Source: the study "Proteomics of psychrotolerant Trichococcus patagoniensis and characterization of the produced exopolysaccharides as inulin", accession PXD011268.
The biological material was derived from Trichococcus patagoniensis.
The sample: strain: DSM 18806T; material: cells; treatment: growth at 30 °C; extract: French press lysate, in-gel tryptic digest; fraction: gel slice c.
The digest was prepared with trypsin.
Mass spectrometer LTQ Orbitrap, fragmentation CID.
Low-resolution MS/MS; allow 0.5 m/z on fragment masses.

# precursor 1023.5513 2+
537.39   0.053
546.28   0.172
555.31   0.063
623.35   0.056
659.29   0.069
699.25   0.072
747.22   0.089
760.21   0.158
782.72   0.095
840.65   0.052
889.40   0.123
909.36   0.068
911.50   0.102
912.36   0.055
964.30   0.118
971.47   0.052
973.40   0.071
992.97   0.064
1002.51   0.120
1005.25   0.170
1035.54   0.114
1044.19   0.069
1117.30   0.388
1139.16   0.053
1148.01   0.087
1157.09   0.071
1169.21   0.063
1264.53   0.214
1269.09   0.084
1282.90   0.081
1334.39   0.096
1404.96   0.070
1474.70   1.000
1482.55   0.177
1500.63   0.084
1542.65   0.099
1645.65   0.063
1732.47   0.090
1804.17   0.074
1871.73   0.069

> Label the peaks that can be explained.
m/z 546.28: y4
m/z 659.29: y5
m/z 760.21: y6
m/z 889.40: y7
m/z 1002.51: y8
m/z 1117.30: y9
m/z 1264.53: y10
m/z 1474.70: y12
m/z 1645.65: y14
m/z 1500.63: b14
m/z 1871.73: b17
m/z 555.31: b6-NH3
m/z 911.50: b9-H2O
m/z 1482.55: b14-H2O

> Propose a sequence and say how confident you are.
LSISGNPLFDIETIELER, firm

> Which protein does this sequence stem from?
Probable nicotinate-nucleotide adenylyltransferase (nadD, A0A2T5IR34), residues 91 to 108.